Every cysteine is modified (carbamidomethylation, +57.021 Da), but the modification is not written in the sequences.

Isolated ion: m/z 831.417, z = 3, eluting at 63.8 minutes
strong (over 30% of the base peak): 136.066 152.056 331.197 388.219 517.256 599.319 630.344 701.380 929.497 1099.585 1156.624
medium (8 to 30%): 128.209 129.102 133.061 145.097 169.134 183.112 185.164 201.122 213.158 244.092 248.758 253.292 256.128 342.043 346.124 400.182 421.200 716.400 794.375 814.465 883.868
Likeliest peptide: TATFTIVTEDAGEGGLDLAIEGPSK (0.90)
PTMs: none
Chemical formula: C108H174N26O41
Cleavages seen: 10 of 24
Protein's organism: Homo sapiens
Precursor neutral mass: 2491.229 Da
Stretches of unproven order: T1-F4, T5-E13, G15-L16, P23-K25
Annotation:
* 129.102 = y1-H2O
* 145.097 = a2
* 183.112 = VT-H2O internal
* 185.164 = IV-CO internal
* 201.122 = VT internal
* 213.158 = IV internal
* 244.092 = DAG internal
* 256.128 = b3-H2O
* 331.197 = y3
* 346.124 = TED internal
* 388.219 = y4
* 421.200 = b4
* 517.256 = y5
* 630.344 = y6
* 701.380 = y7
* 716.400 = b7-H2O
* 814.465 = y8
* 929.497 = y9
* 1099.585 = y11
* 1156.624 = y12

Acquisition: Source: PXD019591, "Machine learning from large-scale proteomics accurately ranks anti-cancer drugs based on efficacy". The sample was sourced from Homo sapiens. Sample details: material: cancer cell line. Enzymatic digestion was performed using trypsin. For these measurements the instrument was Q Exactive Plus.